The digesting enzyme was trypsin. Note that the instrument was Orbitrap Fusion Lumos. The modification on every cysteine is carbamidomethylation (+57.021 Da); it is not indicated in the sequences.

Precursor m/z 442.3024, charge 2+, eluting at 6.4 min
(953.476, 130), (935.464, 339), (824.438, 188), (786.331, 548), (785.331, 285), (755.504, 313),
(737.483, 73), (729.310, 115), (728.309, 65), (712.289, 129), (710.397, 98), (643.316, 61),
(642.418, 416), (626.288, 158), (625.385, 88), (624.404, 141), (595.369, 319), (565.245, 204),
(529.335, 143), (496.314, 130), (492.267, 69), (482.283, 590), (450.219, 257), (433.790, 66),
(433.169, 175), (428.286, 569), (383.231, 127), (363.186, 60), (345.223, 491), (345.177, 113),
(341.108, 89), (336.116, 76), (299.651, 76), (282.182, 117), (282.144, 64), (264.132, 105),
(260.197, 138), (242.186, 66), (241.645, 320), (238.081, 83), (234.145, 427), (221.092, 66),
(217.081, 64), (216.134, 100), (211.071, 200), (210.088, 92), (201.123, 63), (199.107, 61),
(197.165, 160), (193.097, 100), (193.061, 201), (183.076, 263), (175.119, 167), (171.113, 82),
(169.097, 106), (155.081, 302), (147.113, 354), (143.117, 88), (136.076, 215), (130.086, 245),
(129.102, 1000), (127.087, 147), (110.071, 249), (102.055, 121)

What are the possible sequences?
KILTPALK
Est. probability: 0.99
Runners-up: n/a

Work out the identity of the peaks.
129.102 (y1-H2O) | 428.286 (y4) | 642.418 (y6) | 147.113 (y1) | 755.504 (y7) | 130.086 (y1-NH3) | 529.335 (y5) | 624.404 (b6) | 260.197 (y2) | 383.231 (internal-LTPA) | 282.182 (internal-PAL) | 625.385 (y6-NH3) | 242.186 (b2) | 433.790 (prec-NH3^2+)

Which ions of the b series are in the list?
b2 and b6.

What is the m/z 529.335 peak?
Peak m/z 529.335 -> y5: the last 5 residues (TPALK), charge 1+.